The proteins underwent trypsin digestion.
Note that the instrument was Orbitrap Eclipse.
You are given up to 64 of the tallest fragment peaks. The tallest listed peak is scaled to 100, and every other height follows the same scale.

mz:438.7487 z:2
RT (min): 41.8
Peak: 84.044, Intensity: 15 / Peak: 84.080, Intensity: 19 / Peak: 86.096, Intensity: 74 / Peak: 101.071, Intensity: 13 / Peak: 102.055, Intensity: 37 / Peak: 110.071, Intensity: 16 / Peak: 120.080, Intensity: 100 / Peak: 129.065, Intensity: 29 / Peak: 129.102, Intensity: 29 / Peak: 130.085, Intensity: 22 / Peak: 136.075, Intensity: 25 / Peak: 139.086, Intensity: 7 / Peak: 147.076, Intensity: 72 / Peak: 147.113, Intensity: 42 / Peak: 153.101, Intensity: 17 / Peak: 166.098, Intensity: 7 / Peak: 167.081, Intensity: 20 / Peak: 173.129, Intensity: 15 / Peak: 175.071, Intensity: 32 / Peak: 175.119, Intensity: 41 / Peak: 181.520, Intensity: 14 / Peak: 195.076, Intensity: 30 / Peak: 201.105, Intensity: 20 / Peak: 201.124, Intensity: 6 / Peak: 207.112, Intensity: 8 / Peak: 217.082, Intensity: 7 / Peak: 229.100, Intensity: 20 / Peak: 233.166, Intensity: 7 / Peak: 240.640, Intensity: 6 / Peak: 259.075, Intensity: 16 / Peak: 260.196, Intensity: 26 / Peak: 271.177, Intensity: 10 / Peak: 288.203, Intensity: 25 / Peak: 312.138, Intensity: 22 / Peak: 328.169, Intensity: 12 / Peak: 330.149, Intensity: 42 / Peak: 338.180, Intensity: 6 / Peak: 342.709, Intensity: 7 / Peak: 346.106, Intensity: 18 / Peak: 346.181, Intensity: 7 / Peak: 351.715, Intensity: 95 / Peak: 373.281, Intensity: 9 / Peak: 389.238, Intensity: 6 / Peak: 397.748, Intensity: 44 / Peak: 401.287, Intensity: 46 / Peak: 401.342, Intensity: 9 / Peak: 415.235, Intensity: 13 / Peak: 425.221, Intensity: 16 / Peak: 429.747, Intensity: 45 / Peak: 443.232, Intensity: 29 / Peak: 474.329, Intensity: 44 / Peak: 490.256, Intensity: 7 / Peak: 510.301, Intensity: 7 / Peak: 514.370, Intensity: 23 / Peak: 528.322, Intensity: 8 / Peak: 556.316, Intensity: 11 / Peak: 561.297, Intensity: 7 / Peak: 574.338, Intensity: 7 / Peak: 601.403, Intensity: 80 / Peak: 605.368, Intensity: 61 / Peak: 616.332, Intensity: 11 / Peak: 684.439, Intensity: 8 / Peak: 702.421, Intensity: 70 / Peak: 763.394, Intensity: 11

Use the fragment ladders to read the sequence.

Precursor at m/z 438.7487 and 2+, hence neutral mass 875.483 Da.

With water plus a proton (19.018) as the starting point, the y ladder from the C-terminus reads:
y1 147.113: +128.095 = K
y2 260.196: +113.083 = L/I
y3 373.281: +113.085 = L/I
y4 474.329: +101.048 = T
y5 605.368: +131.039 = M
y6 702.421: +97.053 = P
The last y ion falls 174.07 short of MH+, which corresponds to possibly S + S

That gives (174.07 Da)PMTLLK; these steps do not settle the rest. Read L as L or I.

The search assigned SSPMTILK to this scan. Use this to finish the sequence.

The gap of 174.07 is SS, calculated 174.064.
The whole peptide comes to 875.479 Da, against 875.483 measured.

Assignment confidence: 0.99
Annotated peaks:
84.080 imm. K-NH3
86.096 imm. L/I
129.102 y1-H2O
130.085 y1-NH3
147.076 a2
147.113 y1
175.071 b2
260.196 y2
312.138 PMT-H2O internal
328.169 MTI-H2O internal
330.149 PMT internal
342.709 y6-H2O 2+
346.181 MTI internal
351.715 y6 2+
373.281 y3
443.232 PMTI internal
474.329 y4
556.316 PMTIL internal
605.368 y5
702.421 y6